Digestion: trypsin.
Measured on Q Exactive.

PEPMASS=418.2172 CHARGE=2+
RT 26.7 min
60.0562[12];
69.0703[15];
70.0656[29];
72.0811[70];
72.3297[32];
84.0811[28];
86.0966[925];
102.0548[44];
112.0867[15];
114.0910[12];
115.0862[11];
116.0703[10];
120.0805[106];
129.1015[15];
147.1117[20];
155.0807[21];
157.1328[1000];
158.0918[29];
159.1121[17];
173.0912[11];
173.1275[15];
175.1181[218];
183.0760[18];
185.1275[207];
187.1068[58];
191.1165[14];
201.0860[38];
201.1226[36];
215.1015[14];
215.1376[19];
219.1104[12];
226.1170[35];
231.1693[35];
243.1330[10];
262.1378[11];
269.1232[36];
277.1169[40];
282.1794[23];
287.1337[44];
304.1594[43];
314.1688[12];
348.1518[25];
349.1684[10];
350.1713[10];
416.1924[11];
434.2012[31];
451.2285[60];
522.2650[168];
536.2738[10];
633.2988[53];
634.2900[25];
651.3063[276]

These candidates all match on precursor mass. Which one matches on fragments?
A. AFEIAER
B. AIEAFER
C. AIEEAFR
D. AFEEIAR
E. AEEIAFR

(B)

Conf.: 99%
Ions assigned:
- 157.1328: a2
- 86.0966: imm(L/I)
- 651.3063: y5
- 175.1181: y1
- 185.1275: b2
- 522.2650: y4
- 120.0805: imm(F)
- 451.2285: y3
- 633.2988: y5-18
- 287.1337: y2-17
- 102.0548: imm(E)
- 304.1594: y2
- 277.1169: internal FE
- 201.0860: internal EA
- 434.2012: y3-17
- 158.0918: y1-17
- 348.1518: internal EAF
- 215.1376: internal IE-28
- 183.0760: internal EA-18
- 112.0867: imm(R-17)
- 191.1165: internal AF-28
- 314.1688: b3
- 219.1104: internal AF
- 173.0912: internal EA-28
- 243.1330: internal IE